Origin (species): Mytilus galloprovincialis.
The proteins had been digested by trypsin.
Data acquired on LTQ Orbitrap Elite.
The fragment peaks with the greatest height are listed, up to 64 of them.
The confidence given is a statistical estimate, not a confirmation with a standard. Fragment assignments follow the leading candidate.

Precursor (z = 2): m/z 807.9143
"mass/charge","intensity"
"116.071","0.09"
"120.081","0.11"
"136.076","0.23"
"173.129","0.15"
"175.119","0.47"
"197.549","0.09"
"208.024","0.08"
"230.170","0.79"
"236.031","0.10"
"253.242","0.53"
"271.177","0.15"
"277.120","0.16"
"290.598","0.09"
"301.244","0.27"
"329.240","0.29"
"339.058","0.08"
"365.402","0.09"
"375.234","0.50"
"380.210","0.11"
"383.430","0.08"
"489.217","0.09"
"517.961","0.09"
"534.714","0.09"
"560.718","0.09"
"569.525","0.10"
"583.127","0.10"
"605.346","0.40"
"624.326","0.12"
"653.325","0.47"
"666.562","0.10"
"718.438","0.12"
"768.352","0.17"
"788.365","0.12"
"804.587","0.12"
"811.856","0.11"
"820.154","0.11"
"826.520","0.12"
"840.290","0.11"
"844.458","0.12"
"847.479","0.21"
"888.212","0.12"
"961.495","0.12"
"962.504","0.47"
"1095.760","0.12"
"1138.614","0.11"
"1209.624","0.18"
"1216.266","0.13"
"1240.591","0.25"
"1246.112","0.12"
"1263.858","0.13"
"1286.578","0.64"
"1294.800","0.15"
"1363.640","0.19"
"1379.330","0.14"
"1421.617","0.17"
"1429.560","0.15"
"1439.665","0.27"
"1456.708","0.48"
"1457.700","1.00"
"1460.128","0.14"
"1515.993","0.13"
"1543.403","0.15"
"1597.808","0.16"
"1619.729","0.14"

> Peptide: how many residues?
Residues: 11.

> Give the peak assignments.
175.119 (y1 +R), 375.234 (y3 +SL), 653.325 (y5 +YD), 768.352 (y6 +D), 1286.578 (y10), 329.240 (b1 +[TMT6plex]-V), 605.346 (b3 +FE), 718.438 (b4 +L), 847.479 (b5 +E), 962.504 (b6 +D), 1240.591 (b8 +YD), 271.177 (y2-NH3), 301.244 (a1), 120.081 (immonium F), 136.076 (immonium Y), 230.170 (whole tag)

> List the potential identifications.
[TMT6plex]-VFELEDYDSLR (confident, 99%)

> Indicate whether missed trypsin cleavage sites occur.
It has none.

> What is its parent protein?
VWFA domain-containing protein (MGAL_10B053114, A0A8B6EJF4), residues 185 to 195 (not unique: other genes encoding it, 1).

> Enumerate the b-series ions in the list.
b1, b3, b4, b5, b6 and b8.